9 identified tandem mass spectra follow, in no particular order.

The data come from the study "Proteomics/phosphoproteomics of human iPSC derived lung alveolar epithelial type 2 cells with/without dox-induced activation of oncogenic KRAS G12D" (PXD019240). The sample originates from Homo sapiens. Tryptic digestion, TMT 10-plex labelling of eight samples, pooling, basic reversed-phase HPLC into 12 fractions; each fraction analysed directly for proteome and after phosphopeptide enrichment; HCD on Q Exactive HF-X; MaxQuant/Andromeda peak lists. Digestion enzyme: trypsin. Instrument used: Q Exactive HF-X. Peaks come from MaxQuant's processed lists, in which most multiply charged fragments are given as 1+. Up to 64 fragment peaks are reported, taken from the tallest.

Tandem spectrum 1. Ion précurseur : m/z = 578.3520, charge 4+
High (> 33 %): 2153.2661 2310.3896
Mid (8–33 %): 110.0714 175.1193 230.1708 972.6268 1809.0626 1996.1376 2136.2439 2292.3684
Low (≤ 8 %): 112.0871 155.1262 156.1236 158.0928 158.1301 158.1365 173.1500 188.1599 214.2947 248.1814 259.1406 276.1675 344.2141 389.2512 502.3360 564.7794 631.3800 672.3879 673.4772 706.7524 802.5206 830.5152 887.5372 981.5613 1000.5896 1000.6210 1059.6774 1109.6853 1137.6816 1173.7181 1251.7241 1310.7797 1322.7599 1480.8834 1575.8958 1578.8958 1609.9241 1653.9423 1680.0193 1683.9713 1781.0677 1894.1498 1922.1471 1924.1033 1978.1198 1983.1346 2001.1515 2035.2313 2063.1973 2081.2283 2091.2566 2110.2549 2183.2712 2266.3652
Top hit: (tmt)-NK(tmt)EGLHNAK(tmt)EILTR
Posterior probability: 99%
Theoretical neutral mass: 2309.3788 Da
Precursor error: +0.0 ppm
Intensity explained: 59%
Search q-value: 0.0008
Measured neutral mass: 2309.379 Da
Order not fixed by the main ion series: none
Matched peaks: [(110.0714, "immonium H"), (112.0871, "immonium R-NH3"), (158.0928, "y1-NH3+"), (175.1193, "y1+"), (230.1708, "cleaved tag"), (259.1406, "y2-NH3+"), (276.1675, "y2+"), (344.2141, "b1+"), (389.2512, "y3+"), (502.3360, "y4+"), (631.3800, "y5+"), (672.3879, "internal-NAK(tmt)E"), (673.4772, "a2+"), (802.5206, "a3+"), (830.5152, "b3+"), (887.5372, "b4+"), (972.6268, "a5+"), (1000.6210, "b5+"), (1059.6774, "y7+"), (1109.6853, "a6+"), (1137.6816, "b6+"), (1173.7181, "y8+"), (1251.7241, "b7+"), (1310.7797, "y9+"), (1322.7599, "b8+"), (1480.8834, "y11+"), (1609.9241, "y12+"), (1680.0193, "b9+"), (1781.0677, "a10+"), (1809.0626, "b10+"), (1894.1498, "a11+"), (1922.1471, "b11+"), (2035.2313, "b12+"), (2310.3896, "prec+")]

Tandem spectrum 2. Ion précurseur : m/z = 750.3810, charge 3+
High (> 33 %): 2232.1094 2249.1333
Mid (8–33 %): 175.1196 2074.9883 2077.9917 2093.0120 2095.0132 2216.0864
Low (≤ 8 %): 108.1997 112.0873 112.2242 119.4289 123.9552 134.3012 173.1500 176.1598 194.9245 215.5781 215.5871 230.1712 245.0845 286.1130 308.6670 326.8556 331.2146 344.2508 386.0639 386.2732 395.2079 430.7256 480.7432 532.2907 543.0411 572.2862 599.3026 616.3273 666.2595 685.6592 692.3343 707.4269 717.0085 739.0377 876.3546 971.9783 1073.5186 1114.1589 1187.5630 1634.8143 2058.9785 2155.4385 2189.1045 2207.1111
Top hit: (tmt)-RDDNSAANNSANEK(tmt)ER
Posterior probability: 90%
Theoretical neutral mass: 2248.1198 Da
Precursor error: +0.6 ppm
Intensity explained: 41%
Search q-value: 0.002
Measured neutral mass: 2248.121 Da
Order not fixed by the main ion series: N4-N8, S10-E13, K14-E15
Matched peaks: [(112.0873, "immonium R-NH3"), (175.1196, "y1+"), (230.1712, "cleaved tag"), (308.6670, "b3++"), (331.2146, "y3++"), (386.2732, "b1+"), (599.3026, "b3-NH3+"), (616.3273, "b3+"), (1073.5186, "b8+"), (1187.5630, "b9+"), (2249.1333, "prec+")]

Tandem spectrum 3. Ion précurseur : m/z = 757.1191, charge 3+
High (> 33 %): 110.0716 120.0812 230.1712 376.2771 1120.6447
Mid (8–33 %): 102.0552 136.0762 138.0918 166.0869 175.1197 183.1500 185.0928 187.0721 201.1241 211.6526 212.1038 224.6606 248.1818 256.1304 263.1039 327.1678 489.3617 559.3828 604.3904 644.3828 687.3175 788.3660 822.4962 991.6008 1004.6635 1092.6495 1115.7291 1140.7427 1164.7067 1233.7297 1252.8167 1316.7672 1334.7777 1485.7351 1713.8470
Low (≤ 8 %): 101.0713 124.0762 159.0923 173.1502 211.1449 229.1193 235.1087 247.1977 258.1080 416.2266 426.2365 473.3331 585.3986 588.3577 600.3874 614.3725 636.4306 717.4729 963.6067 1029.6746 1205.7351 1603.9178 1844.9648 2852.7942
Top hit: (tmt)-K(tmt)QFEELTLGEFLK(tmt)
Posterior probability: 99%
Theoretical neutral mass: 2268.3338 Da
Precursor error: +0.7 ppm
Intensity explained: 44%
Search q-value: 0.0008
Measured neutral mass: 2268.335 Da
Order not fixed by the main ion series: K1-E4, G9-E10
Matched peaks: [(101.0713, "immonium Q"), (102.0552, "immonium E"), (120.0812, "immonium F"), (230.1712, "cleaved tag"), (376.2771, "y1+"), (489.3617, "y2+"), (636.4306, "y3+"), (822.4962, "y5+"), (963.6067, "a4+"), (991.6008, "b4+"), (1092.6495, "a5+"), (1120.6447, "b5+"), (1205.7351, "a6+"), (1233.7297, "b6+"), (1316.7672, "b7-H2O+"), (1334.7777, "b7+")]

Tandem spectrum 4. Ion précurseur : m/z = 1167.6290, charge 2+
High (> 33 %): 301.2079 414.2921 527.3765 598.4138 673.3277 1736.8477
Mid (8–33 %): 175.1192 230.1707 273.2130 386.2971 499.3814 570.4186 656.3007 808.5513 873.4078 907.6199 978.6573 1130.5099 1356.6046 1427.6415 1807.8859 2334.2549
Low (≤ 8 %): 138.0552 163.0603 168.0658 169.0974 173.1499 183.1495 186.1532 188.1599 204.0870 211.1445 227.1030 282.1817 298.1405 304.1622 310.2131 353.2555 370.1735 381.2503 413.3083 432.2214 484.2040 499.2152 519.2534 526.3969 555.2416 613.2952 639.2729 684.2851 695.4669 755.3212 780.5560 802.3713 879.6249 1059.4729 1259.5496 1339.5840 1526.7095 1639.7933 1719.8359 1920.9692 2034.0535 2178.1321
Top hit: (tmt)-ALLAPLVAPEAGEAEPGSQER
Posterior probability: 99%
Theoretical neutral mass: 2333.2430 Da
Precursor error: +0.2 ppm
Intensity explained: 95%
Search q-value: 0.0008
Measured neutral mass: 2333.243 Da
Order not fixed by the main ion series: G12-E13, P16-G17
Matched peaks: [(169.0974, "internal-AP"), (175.1192, "y1+"), (183.1495, "internal-PL-CO"), (211.1445, "internal-PL"), (227.1030, "internal-PE"), (230.1707, "cleaved tag"), (273.2130, "a1+"), (282.1817, "internal-LAP"), (298.1405, "internal-APE"), (301.2079, "b1+"), (304.1622, "y2+"), (310.2131, "internal-PLV"), (370.1735, "internal-PGSQ"), (381.2503, "internal-APLV"), (386.2971, "a2+"), (414.2921, "b2+"), (432.2214, "y3+"), (484.2040, "internal-PEAGE"), (499.2152, "internal-PGSQE"), (499.3814, "a3+"), (519.2534, "y4+"), (527.3765, "b3+"), (555.2416, "internal-PEAGEA"), (570.4186, "a4+"), (598.4138, "b4+"), (656.3007, "y6-NH3+"), (673.3277, "y6+"), (695.4669, "b5+"), (780.5560, "a6+"), (802.3713, "y7+"), (808.5513, "b6+"), (873.4078, "y8+"), (879.6249, "a7+"), (907.6199, "b7+"), (978.6573, "b8+"), (1059.4729, "y10+"), (1130.5099, "y11+"), (1259.5496, "y12+"), (1339.5840, "y13-NH3+"), (1356.6046, "y13+"), (1427.6415, "y14+"), (1526.7095, "y15+"), (1639.7933, "y16+"), (1719.8359, "y17-NH3+"), (1736.8477, "y17+"), (1807.8859, "y18+"), (1920.9692, "y19+"), (2034.0535, "y20+"), (2334.2549, "prec+")]

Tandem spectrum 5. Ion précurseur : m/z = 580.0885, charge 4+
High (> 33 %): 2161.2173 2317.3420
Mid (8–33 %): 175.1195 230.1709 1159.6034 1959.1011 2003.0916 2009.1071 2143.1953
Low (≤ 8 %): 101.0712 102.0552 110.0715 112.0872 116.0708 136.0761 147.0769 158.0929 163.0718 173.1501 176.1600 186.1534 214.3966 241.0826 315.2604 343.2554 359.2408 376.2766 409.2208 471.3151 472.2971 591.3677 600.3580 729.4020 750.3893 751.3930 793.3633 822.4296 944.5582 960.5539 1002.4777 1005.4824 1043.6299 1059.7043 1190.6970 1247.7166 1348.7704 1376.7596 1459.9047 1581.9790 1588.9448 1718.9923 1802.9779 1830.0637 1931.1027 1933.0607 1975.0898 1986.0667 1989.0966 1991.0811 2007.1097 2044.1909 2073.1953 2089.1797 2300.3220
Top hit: (tmt)-LQEEEQK(tmt)K(tmt)EELAR
Posterior probability: 99%
Theoretical neutral mass: 2316.3258 Da
Precursor error: -0.4 ppm
Intensity explained: 47%
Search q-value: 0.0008
Measured neutral mass: 2316.325 Da
Order not fixed by the main ion series: Q6-E9, L11-A12
Matched peaks: [(101.0712, "immonium Q"), (102.0552, "immonium E"), (112.0872, "immonium R-NH3"), (158.0929, "y1-NH3+"), (175.1195, "y1+"), (230.1709, "cleaved tag"), (315.2604, "a1+"), (343.2554, "b1+"), (359.2408, "y3+"), (471.3151, "b2+"), (600.3580, "b3+"), (729.4020, "b4+"), (1459.9047, "y8+"), (1588.9448, "y9+"), (1830.0637, "b9+"), (1931.1027, "a10+"), (1959.1011, "b10+"), (1975.0898, "y12+"), (2317.3420, "prec+")]

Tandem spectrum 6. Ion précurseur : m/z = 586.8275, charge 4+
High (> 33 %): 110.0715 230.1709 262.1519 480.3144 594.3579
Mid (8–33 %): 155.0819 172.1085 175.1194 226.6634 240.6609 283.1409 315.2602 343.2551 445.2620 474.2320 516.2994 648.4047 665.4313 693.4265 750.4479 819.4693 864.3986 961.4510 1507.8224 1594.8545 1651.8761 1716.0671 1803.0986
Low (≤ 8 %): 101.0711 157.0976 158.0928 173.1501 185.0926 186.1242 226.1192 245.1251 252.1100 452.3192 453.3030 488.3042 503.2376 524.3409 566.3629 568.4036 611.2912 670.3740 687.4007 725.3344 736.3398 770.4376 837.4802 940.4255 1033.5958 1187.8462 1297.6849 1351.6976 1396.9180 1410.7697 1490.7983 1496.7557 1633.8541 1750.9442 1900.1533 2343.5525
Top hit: (tmt)-IHNVGSPLK(tmt)SQNHPDSR
Posterior probability: 99%
Theoretical neutral mass: 2343.2813 Da
Precursor error: -0.2 ppm
Intensity explained: 72%
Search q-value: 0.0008
Measured neutral mass: 2343.281 Da
Order not fixed by the main ion series: S10-Q11, P14-D15
Matched peaks: [(101.0711, "immonium Q"), (110.0715, "immonium H"), (157.0976, "internal-VG"), (158.0928, "y1-NH3+"), (175.1194, "y1+"), (185.0926, "internal-SP"), (230.1709, "cleaved tag"), (240.6609, "b2++"), (245.1251, "y2-NH3+"), (252.1100, "internal-HN"), (262.1519, "y2+"), (315.2602, "a1+"), (343.2551, "b1+"), (452.3192, "a2+"), (474.2320, "y4+"), (480.3144, "b2+"), (566.3629, "a3+"), (568.4036, "internal-PLK(tmt)"), (594.3579, "b3+"), (611.2912, "y5+"), (665.4313, "a4+"), (687.4007, "internal-K(tmt)SQN"), (693.4265, "b4+"), (725.3344, "y6+"), (750.4479, "b5+"), (819.4693, "b6-H2O+"), (837.4802, "b6+"), (940.4255, "y8+"), (1297.6849, "y9+"), (1410.7697, "y10+"), (1490.7983, "y11-NH3+"), (1507.8224, "y11+"), (1594.8545, "y12+"), (1633.8541, "y13-H2O+"), (1651.8761, "y13+"), (1750.9442, "y14+")]

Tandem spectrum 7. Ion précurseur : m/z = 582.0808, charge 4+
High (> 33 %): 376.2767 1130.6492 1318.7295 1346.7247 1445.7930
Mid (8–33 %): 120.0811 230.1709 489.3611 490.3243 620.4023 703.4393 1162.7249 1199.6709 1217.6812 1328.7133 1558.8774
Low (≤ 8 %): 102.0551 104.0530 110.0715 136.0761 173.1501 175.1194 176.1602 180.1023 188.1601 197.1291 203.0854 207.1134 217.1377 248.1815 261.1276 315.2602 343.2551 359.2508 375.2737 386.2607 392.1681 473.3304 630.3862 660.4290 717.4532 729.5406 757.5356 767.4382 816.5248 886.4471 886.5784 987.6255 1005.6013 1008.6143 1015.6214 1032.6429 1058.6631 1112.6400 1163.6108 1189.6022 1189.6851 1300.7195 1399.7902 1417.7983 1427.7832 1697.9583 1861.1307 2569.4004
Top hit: (tmt)-GK(tmt)IEEDSEVLM(ox)MIK(tmt)
Posterior probability: 98%
Theoretical neutral mass: 2324.2940 Da
Precursor error: +0.0 ppm
Intensity explained: 77%
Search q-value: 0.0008
Measured neutral mass: 2324.294 Da
Order not fixed by the main ion series: G1-I3
Matched peaks: [(102.0551, "immonium E"), (104.0530, "immonium M"), (230.1709, "cleaved tag"), (261.1276, "internal-LM(ox)"), (359.2508, "y1-NH3+"), (376.2767, "y1+"), (392.1681, "internal-LM(ox)M"), (489.3611, "y2+"), (620.4023, "y3+"), (703.4393, "y4-CH4SO+"), (729.5406, "a3+"), (757.5356, "b3+"), (767.4382, "y4+"), (816.5248, "y5-CH4SO+"), (886.5784, "b4+"), (987.6255, "a5+"), (1015.6214, "b5+"), (1112.6400, "b6-H2O+"), (1130.6492, "b6+"), (1189.6851, "a7+"), (1199.6709, "b7-H2O+"), (1217.6812, "b7+"), (1318.7295, "a8+"), (1328.7133, "b8-H2O+"), (1346.7247, "b8+"), (1417.7983, "a9+"), (1427.7832, "b9-H2O+"), (1445.7930, "b9+"), (1558.8774, "b10+")]

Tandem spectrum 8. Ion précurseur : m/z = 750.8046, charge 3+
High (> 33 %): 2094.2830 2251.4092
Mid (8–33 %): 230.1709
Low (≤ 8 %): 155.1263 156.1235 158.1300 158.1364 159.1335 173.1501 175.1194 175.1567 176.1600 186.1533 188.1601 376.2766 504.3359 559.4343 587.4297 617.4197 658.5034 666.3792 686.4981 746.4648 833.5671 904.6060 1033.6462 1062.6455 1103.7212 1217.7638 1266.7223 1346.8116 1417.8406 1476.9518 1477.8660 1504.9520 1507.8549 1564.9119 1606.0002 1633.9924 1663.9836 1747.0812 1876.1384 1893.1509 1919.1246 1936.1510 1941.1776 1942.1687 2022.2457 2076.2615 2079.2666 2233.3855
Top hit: (tmt)-K(tmt)VFAENK(tmt)EIQK(tmt)
Posterior probability: 99%
Theoretical neutral mass: 2249.3919 Da
Precursor error: +0.0 ppm
Intensity explained: 28%
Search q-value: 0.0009
Measured neutral mass: 2249.392 Da
Order not fixed by the main ion series: none
Matched peaks: [(230.1709, "cleaved tag"), (376.2766, "y1+"), (504.3359, "y2+"), (559.4343, "a1+"), (587.4297, "b1+"), (617.4197, "y3+"), (658.5034, "a2+"), (686.4981, "b2+"), (746.4648, "y4+"), (833.5671, "b3+"), (904.6060, "b4+"), (1033.6462, "b5+"), (1103.7212, "y5+"), (1217.7638, "y6+"), (1346.8116, "y7+"), (1417.8406, "y8+"), (1476.9518, "a7+"), (1504.9520, "b7+"), (1564.9119, "y9+"), (1606.0002, "a8+"), (1633.9924, "b8+"), (1663.9836, "y10+"), (1747.0812, "b9+")]

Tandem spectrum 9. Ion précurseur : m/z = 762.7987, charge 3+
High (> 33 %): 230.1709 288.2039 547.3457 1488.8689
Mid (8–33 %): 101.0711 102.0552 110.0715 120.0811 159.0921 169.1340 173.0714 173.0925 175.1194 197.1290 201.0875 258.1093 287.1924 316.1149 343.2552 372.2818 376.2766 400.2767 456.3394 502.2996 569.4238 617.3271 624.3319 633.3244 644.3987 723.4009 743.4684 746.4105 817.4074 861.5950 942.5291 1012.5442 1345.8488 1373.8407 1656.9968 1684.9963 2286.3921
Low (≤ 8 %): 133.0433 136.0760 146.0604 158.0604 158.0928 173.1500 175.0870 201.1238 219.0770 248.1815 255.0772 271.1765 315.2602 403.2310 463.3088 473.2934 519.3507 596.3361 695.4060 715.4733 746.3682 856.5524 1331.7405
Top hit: (tmt)-LLLWAQNELDQK(tmt)K(tmt)
Posterior probability: 90%
Theoretical neutral mass: 2285.3716 Da
Precursor error: +1.2 ppm
Intensity explained: 20%
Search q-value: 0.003
Measured neutral mass: 2285.374 Da
Order not fixed by the main ion series: W4-D10, Q11-K12
Matched peaks: [(101.0711, "immonium Q"), (102.0552, "immonium E"), (159.0921, "immonium W"), (230.1709, "cleaved tag"), (315.2602, "a1+"), (343.2552, "b1+"), (376.2766, "y1+"), (456.3394, "b2+"), (569.4238, "b3+"), (861.5950, "y3+"), (2286.3921, "prec+")]